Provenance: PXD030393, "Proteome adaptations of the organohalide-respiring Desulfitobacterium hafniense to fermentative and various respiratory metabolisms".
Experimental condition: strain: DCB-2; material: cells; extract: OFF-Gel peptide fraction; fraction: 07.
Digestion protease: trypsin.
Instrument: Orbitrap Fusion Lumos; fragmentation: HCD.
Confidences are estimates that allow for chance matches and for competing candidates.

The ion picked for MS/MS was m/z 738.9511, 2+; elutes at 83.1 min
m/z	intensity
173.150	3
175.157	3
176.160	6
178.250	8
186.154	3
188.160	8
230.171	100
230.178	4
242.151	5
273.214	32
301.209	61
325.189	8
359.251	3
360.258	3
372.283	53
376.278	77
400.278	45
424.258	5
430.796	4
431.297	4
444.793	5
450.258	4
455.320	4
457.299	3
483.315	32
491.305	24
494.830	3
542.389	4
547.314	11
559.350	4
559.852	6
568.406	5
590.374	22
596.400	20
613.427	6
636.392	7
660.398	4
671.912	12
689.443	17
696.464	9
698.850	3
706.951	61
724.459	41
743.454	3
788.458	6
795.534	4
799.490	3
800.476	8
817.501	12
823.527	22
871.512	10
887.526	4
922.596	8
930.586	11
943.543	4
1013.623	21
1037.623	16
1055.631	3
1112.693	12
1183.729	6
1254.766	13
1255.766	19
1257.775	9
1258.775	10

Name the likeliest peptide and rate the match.
(tmt)-AVM(ox)LQVVDK(tmt) (99%)

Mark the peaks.
whole tag: 230.171
int. LQ: 242.151
a1: 273.214
b1: 301.209
y1-NH3: 359.251
a2: 372.283
y1: 376.278
b2: 400.278
b3-CH4SO: 483.315
y2: 491.305
b3: 547.314
y3: 590.374
b4-CH4SO: 596.400
b4: 660.398
y4: 689.443
precursor-CH4SO²⁺: 706.951
b5-CH4SO: 724.459
b5: 788.458
y5-H2O: 799.490
y5-NH3: 800.476
y5: 817.501
b6-CH4SO: 823.527
b6: 887.526
b7-CH4SO: 922.596
y6: 930.586
y7-CH4SO: 1013.623
b8-CH4SO: 1037.623
y8-CH4SO: 1112.693

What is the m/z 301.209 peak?
Peak at m/z 301.209, assigned b1: the first residue (A), charge 1+.

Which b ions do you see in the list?
b1, b2, b3, b4, b5 and b6.